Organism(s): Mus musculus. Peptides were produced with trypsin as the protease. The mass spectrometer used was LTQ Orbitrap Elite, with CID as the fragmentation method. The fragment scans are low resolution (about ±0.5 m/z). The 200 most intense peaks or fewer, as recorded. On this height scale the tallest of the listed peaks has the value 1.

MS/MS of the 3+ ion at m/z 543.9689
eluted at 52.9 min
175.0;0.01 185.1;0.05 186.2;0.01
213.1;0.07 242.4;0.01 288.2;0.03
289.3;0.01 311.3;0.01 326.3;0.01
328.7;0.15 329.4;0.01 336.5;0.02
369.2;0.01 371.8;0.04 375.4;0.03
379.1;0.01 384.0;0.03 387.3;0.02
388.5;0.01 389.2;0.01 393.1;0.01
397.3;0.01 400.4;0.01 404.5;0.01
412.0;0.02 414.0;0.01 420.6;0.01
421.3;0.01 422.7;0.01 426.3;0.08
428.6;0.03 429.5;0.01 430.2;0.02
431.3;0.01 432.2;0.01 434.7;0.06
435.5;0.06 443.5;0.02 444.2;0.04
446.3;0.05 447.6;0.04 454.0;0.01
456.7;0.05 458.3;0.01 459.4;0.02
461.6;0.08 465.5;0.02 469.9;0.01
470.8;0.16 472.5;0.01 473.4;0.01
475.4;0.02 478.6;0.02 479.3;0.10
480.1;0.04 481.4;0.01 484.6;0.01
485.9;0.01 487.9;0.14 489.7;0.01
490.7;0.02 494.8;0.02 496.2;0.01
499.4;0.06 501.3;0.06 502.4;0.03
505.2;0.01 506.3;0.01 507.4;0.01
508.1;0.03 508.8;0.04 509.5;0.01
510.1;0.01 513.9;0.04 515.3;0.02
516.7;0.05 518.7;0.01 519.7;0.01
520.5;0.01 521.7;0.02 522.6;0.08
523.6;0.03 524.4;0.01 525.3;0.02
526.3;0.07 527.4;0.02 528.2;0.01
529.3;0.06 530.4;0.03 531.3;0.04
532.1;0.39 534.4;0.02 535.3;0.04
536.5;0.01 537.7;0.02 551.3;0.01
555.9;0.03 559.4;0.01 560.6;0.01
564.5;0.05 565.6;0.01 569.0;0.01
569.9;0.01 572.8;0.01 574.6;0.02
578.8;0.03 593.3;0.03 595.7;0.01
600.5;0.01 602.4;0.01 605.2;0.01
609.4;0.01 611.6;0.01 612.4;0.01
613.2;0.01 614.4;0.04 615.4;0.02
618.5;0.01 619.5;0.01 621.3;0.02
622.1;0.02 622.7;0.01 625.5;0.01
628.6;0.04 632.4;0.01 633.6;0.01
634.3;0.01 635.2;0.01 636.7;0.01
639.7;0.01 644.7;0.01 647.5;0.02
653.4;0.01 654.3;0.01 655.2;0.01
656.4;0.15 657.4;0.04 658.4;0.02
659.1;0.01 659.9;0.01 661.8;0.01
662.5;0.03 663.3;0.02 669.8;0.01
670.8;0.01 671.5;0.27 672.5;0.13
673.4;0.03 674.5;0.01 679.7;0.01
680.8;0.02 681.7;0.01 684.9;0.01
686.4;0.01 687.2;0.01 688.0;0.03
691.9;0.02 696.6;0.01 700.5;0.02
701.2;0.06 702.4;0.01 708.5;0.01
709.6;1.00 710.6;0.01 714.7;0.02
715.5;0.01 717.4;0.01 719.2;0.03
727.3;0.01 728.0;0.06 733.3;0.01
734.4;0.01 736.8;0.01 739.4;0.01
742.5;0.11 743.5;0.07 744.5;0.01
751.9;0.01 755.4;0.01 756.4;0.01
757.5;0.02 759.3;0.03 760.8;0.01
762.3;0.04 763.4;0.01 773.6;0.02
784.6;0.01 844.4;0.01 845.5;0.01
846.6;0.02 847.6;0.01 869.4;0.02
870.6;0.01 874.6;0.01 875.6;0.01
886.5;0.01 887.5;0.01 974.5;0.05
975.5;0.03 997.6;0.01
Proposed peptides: unknown
Neutral mass: 1628.885 Da